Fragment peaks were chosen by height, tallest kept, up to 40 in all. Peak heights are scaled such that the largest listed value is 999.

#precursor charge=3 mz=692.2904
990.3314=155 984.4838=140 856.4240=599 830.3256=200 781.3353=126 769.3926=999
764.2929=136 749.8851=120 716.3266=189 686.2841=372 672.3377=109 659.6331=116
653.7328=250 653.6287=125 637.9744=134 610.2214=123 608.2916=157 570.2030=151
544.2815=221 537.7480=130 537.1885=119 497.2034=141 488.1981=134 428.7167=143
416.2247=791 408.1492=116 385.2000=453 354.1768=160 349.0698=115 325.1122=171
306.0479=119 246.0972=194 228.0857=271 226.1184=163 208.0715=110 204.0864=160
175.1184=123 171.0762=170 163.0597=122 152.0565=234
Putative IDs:
1. AQHNDS(ph)EQTQSPQQPGSR, 90%
Mods: phosphorylation on S6 | Chemical formula: C78H124N29O36P | Mass error: -0.4 ppm | Share of listed intensity explained: 66% | Backbone bonds with an ion: 8 of 17 | Residues the ladder does not order: A1-Q8, P15-S17
Annotation: 175.1184 (y1+); 226.1184 (int PQ); 354.1768 (int PQQ); 385.2000 (y7++); 416.2247 (y4+); 428.7167 (y8++); 497.2034 (b9-H3PO4++); 537.1885 (b9-H2O++); 544.2815 (y5+); 610.2214 (b10++); 653.7328 (b11++); 659.6331 (parent-H3PO4+++); 672.3377 (y6+); 686.2841 (parent-H2O+++); 764.2929 (b7-H3PO4+); 769.3926 (y7+); 781.3353 (b14-H3PO4++); 830.3256 (b14++); 856.4240 (y8+); 984.4838 (y9+); 990.3314 (b8+)

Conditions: Digest: trypsin. Fragmentation technique: HCD.